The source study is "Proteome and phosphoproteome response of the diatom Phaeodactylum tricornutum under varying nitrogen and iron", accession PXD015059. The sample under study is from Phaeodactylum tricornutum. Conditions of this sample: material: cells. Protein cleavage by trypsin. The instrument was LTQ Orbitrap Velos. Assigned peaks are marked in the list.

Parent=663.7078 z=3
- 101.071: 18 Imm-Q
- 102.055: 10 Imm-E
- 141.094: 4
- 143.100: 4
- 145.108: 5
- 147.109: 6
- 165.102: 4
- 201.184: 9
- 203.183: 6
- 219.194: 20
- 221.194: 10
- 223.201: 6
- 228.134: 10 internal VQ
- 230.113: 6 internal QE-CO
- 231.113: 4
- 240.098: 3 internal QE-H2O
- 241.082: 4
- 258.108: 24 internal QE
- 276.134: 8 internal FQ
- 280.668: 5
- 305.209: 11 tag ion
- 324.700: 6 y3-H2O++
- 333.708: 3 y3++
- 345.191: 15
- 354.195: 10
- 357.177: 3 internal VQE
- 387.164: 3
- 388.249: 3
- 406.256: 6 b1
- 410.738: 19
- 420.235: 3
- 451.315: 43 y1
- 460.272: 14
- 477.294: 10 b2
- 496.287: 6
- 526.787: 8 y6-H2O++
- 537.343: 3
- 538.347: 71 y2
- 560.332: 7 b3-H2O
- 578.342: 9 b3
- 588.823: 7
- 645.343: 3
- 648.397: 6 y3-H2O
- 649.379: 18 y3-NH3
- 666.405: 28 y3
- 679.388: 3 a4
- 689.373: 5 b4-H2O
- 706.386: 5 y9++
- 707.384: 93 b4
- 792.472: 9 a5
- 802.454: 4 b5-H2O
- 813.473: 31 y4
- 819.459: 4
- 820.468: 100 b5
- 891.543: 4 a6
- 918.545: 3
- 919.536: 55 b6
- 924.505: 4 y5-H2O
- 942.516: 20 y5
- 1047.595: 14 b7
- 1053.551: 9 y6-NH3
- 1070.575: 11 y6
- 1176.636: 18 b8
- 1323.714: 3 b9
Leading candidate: [+304.2054]-TATELVQEFQSK[+304.2054], probability 0.99
PTMs: an iTRAQ 8-plex tag on the N-terminus and an iTRAQ 8-plex tag on K12
Theoretical neutral mass: 1988.1040 Da
Mass error: -1.2 ppm
Bonds covered: 11 of 11
From protein: Uncharacterized protein (PHATRDRAFT_19901, B7FXQ3)
Precursor neutral mass: 1988.102 Da